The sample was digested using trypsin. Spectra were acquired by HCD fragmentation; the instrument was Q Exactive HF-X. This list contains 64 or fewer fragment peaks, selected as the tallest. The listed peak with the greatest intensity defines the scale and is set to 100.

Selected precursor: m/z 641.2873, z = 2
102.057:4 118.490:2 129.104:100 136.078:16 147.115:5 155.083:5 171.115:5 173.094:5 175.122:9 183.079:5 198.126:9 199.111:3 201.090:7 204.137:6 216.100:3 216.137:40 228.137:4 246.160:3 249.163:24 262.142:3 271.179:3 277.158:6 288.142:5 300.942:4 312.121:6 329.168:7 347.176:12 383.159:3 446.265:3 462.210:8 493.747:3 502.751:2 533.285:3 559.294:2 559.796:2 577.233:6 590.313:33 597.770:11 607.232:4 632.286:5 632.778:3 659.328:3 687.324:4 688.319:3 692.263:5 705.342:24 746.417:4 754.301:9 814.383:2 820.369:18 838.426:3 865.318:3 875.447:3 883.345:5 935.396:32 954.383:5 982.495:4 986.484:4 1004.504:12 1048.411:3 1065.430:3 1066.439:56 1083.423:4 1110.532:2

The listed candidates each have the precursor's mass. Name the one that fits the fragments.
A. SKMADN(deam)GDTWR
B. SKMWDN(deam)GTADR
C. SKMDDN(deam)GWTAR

Option: C; peptide: SKMDDN(deam)GWTAR. The number of matched b and y ions is 6 for A, 6 for B and 14 for C.

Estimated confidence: 99%
Labelled peaks: 155.083 is int(TA-18), 173.094 is int(TA), 175.122 is y1, 198.126 is b2-18, 199.111 is b2-17, 216.137 is b2, 246.160 is y2, 329.168 is b3-18, 347.176 is b3, 462.210 is b4, 533.285 is y4, 577.233 is b5, 590.313 is y5, 597.770 is y10(2+), 632.286 is parent-18(2+), 632.778 is parent-17(2+), 687.324 is y6-18, 688.319 is y6-17, 692.263 is b6, 705.342 is y6, 820.369 is y7, 935.396 is y8, 1066.439 is y9